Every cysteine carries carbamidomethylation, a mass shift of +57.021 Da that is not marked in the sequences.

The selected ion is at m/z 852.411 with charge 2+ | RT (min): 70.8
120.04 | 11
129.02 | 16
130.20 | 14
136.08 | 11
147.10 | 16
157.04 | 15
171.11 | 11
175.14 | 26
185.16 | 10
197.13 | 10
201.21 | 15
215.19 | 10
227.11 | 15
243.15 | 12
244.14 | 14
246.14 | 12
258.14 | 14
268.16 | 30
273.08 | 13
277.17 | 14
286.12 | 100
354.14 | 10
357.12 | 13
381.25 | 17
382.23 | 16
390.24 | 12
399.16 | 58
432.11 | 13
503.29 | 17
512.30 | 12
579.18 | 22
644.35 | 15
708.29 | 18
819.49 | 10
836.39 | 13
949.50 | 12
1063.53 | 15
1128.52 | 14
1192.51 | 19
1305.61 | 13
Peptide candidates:
* (+42.01)-DQLLENLQEGM(+15.99)EVK (prob. 60%)
Assignments:
* 286.12 = b2
* 399.16 = b3
* 268.16 = b2-H2O
* 579.18 = y5
* 1192.51 = y10
* 708.29 = y6
* 381.25 = b3-H2O
* 129.02 = y1-H2O
* 147.10 = y1
* 1063.53 = y9
* 644.35 = y11-H2O 2+
* 258.14 = a2
* 1305.61 = y11
* 357.12 = y3-H2O
* 836.39 = y7
* 949.50 = y8
* 246.14 = y2
* 512.30 = b4

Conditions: The sample was prepared from Salmonella phage SPN3US. Experimental condition: material: cells; medium: M9CA medium with glucose. The protease used was trypsin. Tandem mass spectra were obtained on Orbitrap Fusion Lumos. Fragment m/z values are accurate only to about 0.5.